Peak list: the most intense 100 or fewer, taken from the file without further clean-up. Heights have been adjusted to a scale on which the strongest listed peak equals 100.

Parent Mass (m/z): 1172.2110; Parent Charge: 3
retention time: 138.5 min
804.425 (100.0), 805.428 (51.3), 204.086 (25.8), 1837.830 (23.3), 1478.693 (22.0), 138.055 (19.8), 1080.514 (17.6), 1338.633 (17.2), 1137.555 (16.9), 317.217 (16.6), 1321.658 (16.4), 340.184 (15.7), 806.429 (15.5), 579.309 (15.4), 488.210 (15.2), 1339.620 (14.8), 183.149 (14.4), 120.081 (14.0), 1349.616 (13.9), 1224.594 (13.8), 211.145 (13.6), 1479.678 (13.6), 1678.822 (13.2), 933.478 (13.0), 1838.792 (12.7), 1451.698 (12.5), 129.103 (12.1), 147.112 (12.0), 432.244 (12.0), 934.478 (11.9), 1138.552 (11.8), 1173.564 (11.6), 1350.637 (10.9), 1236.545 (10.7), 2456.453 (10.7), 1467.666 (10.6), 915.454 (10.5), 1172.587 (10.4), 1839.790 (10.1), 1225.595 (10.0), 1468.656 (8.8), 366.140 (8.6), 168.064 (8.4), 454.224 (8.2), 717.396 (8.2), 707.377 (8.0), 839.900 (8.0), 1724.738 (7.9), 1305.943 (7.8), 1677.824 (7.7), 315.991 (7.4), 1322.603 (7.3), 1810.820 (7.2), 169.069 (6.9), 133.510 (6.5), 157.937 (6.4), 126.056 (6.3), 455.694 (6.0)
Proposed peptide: GVFSGLRNMNC[+57.0215]IEMGGNPLENSGFEPGAFDGLK
Probability: 0.90
Chemical formula: C151H232N42O49S3
Calculated mass: 3513.6115 Da
Matched intensity: 64%
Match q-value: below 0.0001
Neutral mass: 3513.611 Da
Assignments:
120.08 → immonium F
129.10 → a2
147.11 → y1
183.15 → internal PL-CO
211.15 → internal PL
317.22 → y3
340.18 → internal PLE
432.24 → y4
488.21 → internal PGAFD
579.31 → y5
707.38 → y7
717.40 → b7
804.43 → y8
805.43 → y8 isotope
806.43 → y8 2nd isotope
915.45 → y9-H2O
933.48 → y9
934.48 → y9 isotope
1080.51 → y10
1137.56 → y11
1138.55 → y11 isotope
1224.59 → y12
1225.60 → y12 isotope
1236.55 → b11
1338.63 → y13
1467.67 → y14
1478.69 → b13
1677.82 → y16
1678.82 → y16 isotope
1837.83 → b17

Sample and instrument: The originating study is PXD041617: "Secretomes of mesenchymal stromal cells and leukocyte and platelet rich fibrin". Sample source (organism): Homo sapiens. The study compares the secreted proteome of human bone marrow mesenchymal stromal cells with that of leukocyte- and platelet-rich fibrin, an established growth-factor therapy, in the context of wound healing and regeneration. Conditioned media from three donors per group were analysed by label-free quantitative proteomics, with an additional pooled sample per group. The sample: material: L-PRF conditioned medium; extract: conditioned medium, 3 kDa ultrafiltration. Peptides were generated by digestion with trypsin. MS/MS on LTQ Orbitrap Elite, fragmentation by HCD.